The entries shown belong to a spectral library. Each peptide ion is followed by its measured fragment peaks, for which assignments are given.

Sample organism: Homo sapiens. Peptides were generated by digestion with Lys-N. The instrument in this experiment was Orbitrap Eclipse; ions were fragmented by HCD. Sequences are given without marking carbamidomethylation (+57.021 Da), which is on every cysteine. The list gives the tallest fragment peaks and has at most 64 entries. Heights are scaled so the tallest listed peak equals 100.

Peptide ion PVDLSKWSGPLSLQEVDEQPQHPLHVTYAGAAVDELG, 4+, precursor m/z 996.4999
[1380.747,24%] "b13", [1268.654,23%],
[1267.669,25%] "b12", [1265.625,24%] "b35^3",
[1236.610,23%], [1222.620,31%] "b34^3",
[1200.557,39%], [1184.605,32%],
[1181.620,26%], [1180.638,29%] "b11",
[1157.918,21%] "y32^3", [1157.567,29%],
[1151.584,87%] "b32^3 iso1", [1151.251,37%] "b32^3",
[1144.046,39%], [1127.903,99%] "b31^3 iso1",
[1127.568,40%] "b31^3", [1103.894,35%] "b30^3",
[1085.219,41%], [1080.007,34%],
[1079.532,29%], [1071.526,23%],
[1062.534,27%], [1055.542,50%],
[1053.530,21%], [1037.001,21%],
[1015.498,24%], [1001.500,40%],
[991.508,25%], [973.493,27%],
[970.502,27%] "b9", [969.537,22%],
[968.554,24%], [940.476,25%],
[937.452,28%], [917.967,26%] "b17-NH3^2",
[917.714,24%], [913.473,37%] "b8",
[907.945,23%], [846.428,29%],
[846.178,29%], [828.668,30%],
[828.418,49%], [826.442,32%] "b7",
[819.431,34%] "b15^2", [755.408,28%] "b14^2 iso1",
[754.912,27%] "b14^2", [682.372,24%] "b13-NH3^2",
[681.876,23%] "b13-H2O^2", [640.359,46%] "b6",
[634.338,37%] "b12^2", [625.335,29%] "b12-H2O^2",
[590.824,22%] "b11^2", [512.270,31%] "b5",
[425.238,32%] "b4", [344.144,29%] "EVD internal",
[312.155,63%] "b3", [245.077,74%] "DE internal",
[229.035,50%], [215.103,21%] "VD internal",
[197.128,60%] "b2", [189.123,92%] "y2",
[169.133,100%] "a2", [129.102,35%]
P(correct): 0.99

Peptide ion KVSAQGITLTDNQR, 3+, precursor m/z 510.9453
[1239.740,5%], [847.427,55%] "y7",
[830.409,7%], [829.421,10%] "y7-H2O",
[803.398,6%], [785.455,12%] "b8",
[772.400,8%], [772.139,5%],
[771.419,5%], [767.447,19%] "b8-H2O",
[746.376,31%] "y6", [728.378,5%],
[684.403,16%] "b7", [670.379,5%],
[633.293,100%] "y5", [616.274,6%] "y5-NH3",
[605.345,5%], [571.318,39%] "b6",
[567.280,5%], [563.303,5%],
[554.292,5%] "b6-NH3", [536.280,5%],
[532.248,33%] "y4", [532.168,4%],
[514.292,6%] "b5", [498.773,6%],
[458.252,7%], [457.252,5%],
[454.233,5%], [417.219,25%] "y3",
[405.030,5%], [401.038,4%],
[393.226,6%] "b8^2", [364.688,5%] "y6-H2O^2",
[344.155,6%] "SAQG internal", [303.177,5%] "y2",
[272.162,5%] "GIT internal", [261.972,30%],
[258.107,6%], [257.652,8%] "b5^2",
[244.129,11%], [241.082,7%],
[229.020,17%], [217.083,4%] "TD internal",
[215.139,8%] "IT internal", [197.166,6%],
[187.143,25%] "IT-CO internal", [175.119,7%] "y1",
[169.511,4%], [154.756,4%],
[148.061,11%], [143.117,7%],
[141.103,4%], [136.076,9%],
[132.101,5%], [130.050,7%],
[129.102,79%], [120.081,13%]
P(correct): 0.99